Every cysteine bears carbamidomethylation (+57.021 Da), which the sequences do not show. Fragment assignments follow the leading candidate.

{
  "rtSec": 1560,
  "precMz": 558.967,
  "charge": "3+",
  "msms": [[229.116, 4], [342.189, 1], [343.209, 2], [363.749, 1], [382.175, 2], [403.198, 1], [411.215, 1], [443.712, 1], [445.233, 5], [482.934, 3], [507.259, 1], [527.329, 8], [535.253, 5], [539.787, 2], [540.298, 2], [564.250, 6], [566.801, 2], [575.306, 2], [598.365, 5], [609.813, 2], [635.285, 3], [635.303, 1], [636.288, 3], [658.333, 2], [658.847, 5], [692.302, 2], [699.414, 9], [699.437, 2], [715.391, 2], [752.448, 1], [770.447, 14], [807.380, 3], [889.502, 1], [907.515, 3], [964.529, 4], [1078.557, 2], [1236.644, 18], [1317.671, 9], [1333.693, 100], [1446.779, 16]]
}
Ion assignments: y5 at 527.329; y6 at 598.365; y7 at 699.414; y8 at 770.447; y9 at 907.515; y10 at 964.529; y11 at 1078.557; y11++ at 539.787; y12++ at 575.306; y13 at 1236.644; y14 at 1333.693; y14+++ at 445.233; y15 at 1446.779; b2 at 229.116; y8-H2O at 752.448; y9-H2O at 889.502; y12-NH3++ at 566.801; y13-H2O++ at 609.813; y14-NH3++ at 658.847; y15-NH3++ at 715.391; internal PSANGH at 564.250
Candidate: VEIPSANGHATAPALAR [confident]
Modifications: none | Calculated mass: 1673.8849 Da | Share of listed intensity explained: 82% | Bonds covered: 11 of 16 | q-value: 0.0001 | Protein: Beta-lactamase class C family protein (CCNA_00255, A0A0H3C4U3) | Protein's organism: Caulobacter vibrioides | Residues whose order the peaks leave open: V1-E2, P13-R17

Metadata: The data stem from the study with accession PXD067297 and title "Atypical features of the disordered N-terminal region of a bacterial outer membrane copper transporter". Source organism: Caulobacter vibrioides NA1000. Experimental condition: strain: NA1000; medium: PYE. The sample was digested using trypsin. Analysis was carried out on timsTOF Pro.